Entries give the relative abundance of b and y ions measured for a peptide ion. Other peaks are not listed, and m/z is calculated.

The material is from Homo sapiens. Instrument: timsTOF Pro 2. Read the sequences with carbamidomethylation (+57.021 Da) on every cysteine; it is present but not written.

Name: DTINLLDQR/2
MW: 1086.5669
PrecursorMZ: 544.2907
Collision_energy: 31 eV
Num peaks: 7
303.178 91 y2
418.204 84 y3
444.209 38 b4
531.289 69 y4
644.373 36 y5
758.416 100 y6
871.500 19 y7

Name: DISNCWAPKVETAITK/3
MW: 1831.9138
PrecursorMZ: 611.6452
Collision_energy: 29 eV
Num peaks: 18
229.118 32 b2
361.245 36 y3
430.193 54 b4
493.798 51 y9 2+
529.316 25 y10 2+
533.329 57 y5
586.282 70 b10 2+
622.356 79 y11 2+
662.372 29 y6
702.371 68 y12 2+
761.440 27 y7
802.909 100 y14 2+
843.911 39 b15 2+
889.535 14 y8
986.588 90 y9
1057.625 14 y10
1072.488 39 b9
1243.704 52 y11

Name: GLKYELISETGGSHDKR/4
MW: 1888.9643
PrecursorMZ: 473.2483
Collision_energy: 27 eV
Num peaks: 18
278.154 65 y4 2+
303.214 20 y2
321.670 67 y5 2+
350.180 60 y6 2+
378.691 70 y7 2+
418.241 70 y3
429.215 73 y8 2+
462.271 35 b4
537.252 88 y10 2+
555.300 100 y4
591.314 78 b5
593.794 95 y11 2+
642.332 38 y5
704.398 97 b6
756.375 93 y7
817.482 38 b7
857.422 73 y8
858.434 17 b16 2+